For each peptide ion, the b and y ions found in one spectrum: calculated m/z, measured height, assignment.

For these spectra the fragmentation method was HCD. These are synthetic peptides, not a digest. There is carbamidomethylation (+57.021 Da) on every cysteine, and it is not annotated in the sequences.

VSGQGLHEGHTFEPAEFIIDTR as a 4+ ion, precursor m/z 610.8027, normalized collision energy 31
(175.119 17) = y1
(187.108 7) = b2
(244.129 1) = b3
(252.642 5) = y4^2
(276.167 100) = y2
(309.184 5) = y5^2
(340.180 2) = b7^2
(372.188 2) = b4
(391.194 31) = y3
(429.209 3) = b5
(482.759 1) = y8^2
(492.900 10) = b14^3
(501.741 1) = b10^2
(504.278 74) = y4
(531.285 2) = y9^2
(542.293 2) = b6
(617.362 35) = y5
(625.799 3) = b12^2
(646.311 2) = b18^3
(669.340 1) = y11^2
(671.334 1) = y17^3
(679.352 3) = b7
(690.321 33) = b13^2
(738.847 10) = b14^2
(764.430 25) = y6
(774.365 18) = b15^2
(781.045 1) = y21^3
(838.887 50) = b16^2
(865.416 3) = b9
(881.426 1) = y15^2
(893.473 7) = y7
(912.421 14) = b17^2
(964.510 3) = y8
(968.963 1) = b18^2
(1002.475 1) = b10
(1006.497 1) = y17^2
(1035.008 3) = y18^2
(1061.563 2) = y9
(1103.523 3) = b11
(1133.542 1) = b21^2
(1190.605 1) = y10
(1250.591 3) = b12
(1379.634 17) = b13

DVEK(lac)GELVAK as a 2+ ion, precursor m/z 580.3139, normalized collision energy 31
(147.113 47) = y1
(215.103 88) = b2
(218.150 60) = y2
(317.218 35) = y3
(344.145 11) = b3
(408.745 8) = y7^2
(430.302 22) = y4
(471.743 2) = b8^2
(473.266 14) = y8^2
(522.800 4) = y9^2
(544.261 10) = b4
(601.283 2) = b5
(616.366 100) = y6
(730.325 4) = b6
(816.483 38) = y7
(843.409 1) = b7
(942.478 1) = b8
(945.525 63) = y8
(1013.515 1) = b9

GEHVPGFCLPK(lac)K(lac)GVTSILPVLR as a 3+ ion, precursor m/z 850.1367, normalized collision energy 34
(175.119 24) = y1
(212.103 2) = b4^2
(288.203 4) = y2
(324.130 48) = b3
(423.199 36) = b4
(484.324 44) = y4
(577.273 5) = b6
(597.408 26) = y5
(710.492 20) = y6
(724.341 6) = b7
(747.874 9) = b12^2
(776.477 14) = y13^2
(797.524 39) = y7
(833.019 3) = y14^2
(898.572 85) = y8
(997.640 18) = y9
(1054.662 100) = y10
(1254.778 29) = y11
(1454.894 4) = y12
(1551.762 4) = b13
(1551.947 16) = y13

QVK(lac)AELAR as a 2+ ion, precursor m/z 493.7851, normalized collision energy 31
(175.119 50) = y1
(228.134 8) = b2
(246.156 10) = y2
(280.164 1) = y5^2
(359.240 26) = y3
(380.222 25) = y6^2
(429.756 2) = y7^2
(488.283 30) = y4
(559.320 100) = y5
(741.414 1) = b6
(759.436 64) = y6
(858.504 3) = y7

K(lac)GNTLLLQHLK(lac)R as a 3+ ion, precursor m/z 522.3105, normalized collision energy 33
(175.119 100) = y1
(258.145 17) = b2
(313.193 23) = y4^2
(350.205 3) = b6^2
(372.188 13) = b3
(375.235 15) = y2
(406.747 5) = b7^2
(433.764 13) = y6^2
(473.235 11) = b4
(488.319 37) = y3
(490.306 18) = y7^2
(546.848 14) = y8^2
(586.320 11) = b5
(597.372 9) = y9^2
(625.378 68) = y4
(654.393 17) = y10^2
(682.904 30) = y11^2
(753.437 62) = y5
(866.521 60) = y6
(979.605 44) = y7
(1092.689 10) = y8

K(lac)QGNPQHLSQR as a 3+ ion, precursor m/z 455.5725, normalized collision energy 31
(175.119 34) = y1
(250.627 2) = b4^2
(252.150 4) = y4^2
(299.153 28) = b5^2
(303.178 8) = y2
(320.680 34) = y5^2
(329.182 26) = b2
(363.182 1) = b6^2
(384.709 2) = y6^2
(386.203 6) = b3
(390.210 50) = y3
(431.712 13) = b7^2
(433.236 100) = y7^2
(500.246 30) = b4
(503.294 60) = y4
(518.768 57) = y9^2
(531.770 1) = b9^2
(582.797 12) = y10^2
(597.299 1) = b5
(640.353 65) = y5
(725.358 7) = b6
(768.411 13) = y6
(865.464 19) = y7

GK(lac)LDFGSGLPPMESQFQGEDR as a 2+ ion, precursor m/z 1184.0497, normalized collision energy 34
(175.119 39) = y1
(258.145 49) = b2
(290.146 12) = y2
(371.229 13) = b3
(476.210 16) = y4
(604.269 9) = y5
(662.285 8) = y11^2
(710.812 22) = y12^2
(751.337 10) = y6
(834.399 10) = b8
(879.396 7) = y7
(966.428 21) = y8
(1323.563 16) = y11
(1420.616 100) = y12

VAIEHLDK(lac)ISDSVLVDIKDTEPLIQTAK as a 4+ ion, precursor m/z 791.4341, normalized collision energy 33
(147.113 23) = y1
(171.113 26) = b2
(218.150 10) = y2
(284.197 7) = b3
(319.198 14) = y3
(385.742 27) = y7^2
(413.239 2) = b4
(447.256 20) = y4
(489.766 30) = b8^2
(546.308 6) = b9^2
(550.298 13) = b5
(560.340 21) = y5
(589.824 12) = b10^2
(622.348 16) = y11^2
(647.338 4) = b11^2
(663.382 13) = b6
(673.424 12) = y6
(678.890 20) = y12^2
(683.381 3) = b18^3
(690.854 12) = b12^2
(736.404 23) = y13^2
(770.477 77) = y7
(778.409 21) = b7
(785.938 36) = y14^2
(842.480 49) = y15^2
(892.014 14) = y16^2
(899.520 12) = y8
(917.499 5) = y24^3
(935.530 23) = y17^2
(978.525 100) = b8
(993.044 18) = y18^2
(998.208 6) = y26^3
(1000.567 20) = y9
(1021.887 7) = y27^3
(1036.560 45) = y19^2
(1082.081 3) = b19^2
(1091.609 46) = b9
(1093.102 5) = y20^2
(1115.594 49) = y10
(1178.642 5) = b10
(1243.689 32) = y11
(1250.673 3) = y22^2
(1293.668 7) = b11
(1307.215 3) = y23^2
(1356.773 9) = y12
(1380.701 8) = b12
(1471.800 24) = y13
(1479.769 3) = b13
(1570.869 8) = y14
(1683.953 3) = y15

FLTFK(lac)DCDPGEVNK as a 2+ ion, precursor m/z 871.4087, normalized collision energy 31
(147.113 17) = y1
(261.156 57) = y2
(261.160 57) = b2
(360.224 19) = y3
(362.207 12) = b3
(489.267 3) = y4
(492.728 2) = b7^2
(546.288 8) = y5
(643.341 100) = y6
(709.392 5) = b5
(741.332 1) = y12^2
(741.334 1) = b12^2
(758.368 11) = y7
(824.419 3) = b6
(984.450 1) = b7

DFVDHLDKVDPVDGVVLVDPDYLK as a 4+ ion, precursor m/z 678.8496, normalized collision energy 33
(147.113 10) = y1
(260.197 8) = y2
(263.103 7) = b2
(318.174 8) = y5^2
(423.260 12) = y3
(538.287 4) = y4
(592.783 7) = b10^2
(614.257 7) = b5
(635.340 100) = y5
(690.843 13) = b12^2
(727.341 8) = b6
(748.357 10) = b13^2
(750.367 41) = y6
(776.868 36) = b14^2
(826.402 38) = b15^2
(842.368 11) = b7
(849.435 45) = y7
(875.936 15) = b16^2
(962.519 25) = y8
(1061.588 6) = y9
(1069.531 15) = b9
(1184.558 24) = b10
(1283.639 6) = b23^2

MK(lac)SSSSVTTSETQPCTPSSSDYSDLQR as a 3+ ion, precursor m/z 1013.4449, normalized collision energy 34
(175.119 9) = y1
(303.178 5) = y2
(332.164 18) = b2
(416.262 21) = y3
(419.196 8) = b3
(440.708 6) = b8^2
(506.228 3) = b4
(531.289 4) = y4
(618.321 9) = y5
(627.784 14) = y11^2
(649.793 1) = b12^2
(678.307 5) = y12^2
(680.292 5) = b6
(762.348 3) = b14^2
(779.360 6) = b7
(781.384 23) = y6
(880.408 5) = b8
(896.411 7) = y7
(981.456 2) = b9
(983.443 12) = y8
(1070.475 14) = y9
(1157.507 15) = y10
(1254.560 100) = y11
(1267.053 2) = y23^2
(1298.578 1) = b12
(1355.607 22) = y12
(1426.637 2) = b13

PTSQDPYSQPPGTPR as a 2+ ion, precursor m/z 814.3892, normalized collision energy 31
(175.119 36) = y1
(199.108 22) = b2
(272.172 9) = y2
(286.140 12) = b3
(373.219 5) = y3
(414.198 9) = b4
(420.222 1) = y8^2
(430.241 4) = y4
(527.294 8) = y5
(529.225 40) = b5
(624.346 82) = y6
(752.405 18) = y7
(789.341 7) = b7
(839.437 16) = y8
(876.373 3) = b8
(1004.432 4) = b9
(1099.553 100) = y10
(1101.485 3) = b10
(1214.580 15) = y11
(1342.639 1) = y12
(1429.671 6) = y13
(1530.718 3) = y14

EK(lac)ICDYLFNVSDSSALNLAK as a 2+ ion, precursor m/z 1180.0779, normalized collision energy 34
(147.113 15) = y1
(218.150 21) = y2
(330.166 100) = b2
(331.234 16) = y3
(443.250 37) = b3
(445.277 49) = y4
(558.361 28) = y5
(629.398 12) = y6
(716.430 14) = y7
(803.462 36) = y8
(918.489 13) = y9
(1005.521 71) = y10
(1104.589 20) = y11
(1218.632 39) = y12
(1365.701 45) = y13
(1478.785 17) = y14
(1641.848 6) = y15

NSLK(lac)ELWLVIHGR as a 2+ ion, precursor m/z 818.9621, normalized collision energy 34
(175.119 36) = y1
(202.082 37) = b2
(232.140 32) = y2
(315.166 37) = b3
(369.199 56) = y3
(482.283 47) = y4
(515.282 18) = b4
(581.352 49) = y5
(644.325 11) = b5
(694.436 71) = y6
(757.409 8) = b6
(880.515 100) = y7
(943.488 5) = b7
(993.599 71) = y8
(1056.572 6) = b8
(1122.642 97) = y9
(1322.758 64) = y10
(1435.842 8) = y11